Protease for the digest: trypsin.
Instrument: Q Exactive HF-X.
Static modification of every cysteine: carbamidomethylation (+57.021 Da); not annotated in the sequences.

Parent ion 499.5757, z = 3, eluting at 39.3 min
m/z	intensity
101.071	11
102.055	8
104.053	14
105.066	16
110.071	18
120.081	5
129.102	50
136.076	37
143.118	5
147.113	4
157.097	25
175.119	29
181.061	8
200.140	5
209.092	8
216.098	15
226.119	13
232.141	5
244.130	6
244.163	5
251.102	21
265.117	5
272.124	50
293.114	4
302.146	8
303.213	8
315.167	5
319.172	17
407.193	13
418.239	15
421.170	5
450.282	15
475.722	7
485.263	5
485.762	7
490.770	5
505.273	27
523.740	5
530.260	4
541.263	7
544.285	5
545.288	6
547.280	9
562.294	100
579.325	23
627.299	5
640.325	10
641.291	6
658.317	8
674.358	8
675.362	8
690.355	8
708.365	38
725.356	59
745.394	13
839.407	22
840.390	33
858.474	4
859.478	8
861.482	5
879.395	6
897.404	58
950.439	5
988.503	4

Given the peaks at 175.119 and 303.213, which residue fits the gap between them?
Gap of 128.094 observed, consistent with residue mass 128.095 for lysine (K).

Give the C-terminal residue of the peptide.
R (arginine).

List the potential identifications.
#1 DKATNQMEEFKR, probability 99%

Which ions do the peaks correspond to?
101.071 [imm Q], 102.055 [imm E], 104.053 [imm M], 120.081 [imm F], 175.119 [y1], 226.119 [b2-H2O], 244.130 [b2], 303.213 [y2], 315.167 [b3], 450.282 [y3], 475.722 [y7-NH3^2+], 530.260 [b5], 541.263 [y8^2+], 562.294 [y4-NH3], 579.325 [y4], 627.299 [y10^2+], 641.291 [b6-NH3], 658.317 [b6], 690.355 [y5-H2O], 708.365 [y5], 839.407 [y6], 950.439 [y7-NH3]
Probably co-isolated: VGDYGSVSGR (2+), giving 157.097 [b2], 232.141 [y2], 272.124 [b3], 319.172 [y3], 418.239 [y4], 505.273 [y5], 725.356 [y7], 840.390 [y8], 897.404 [y9]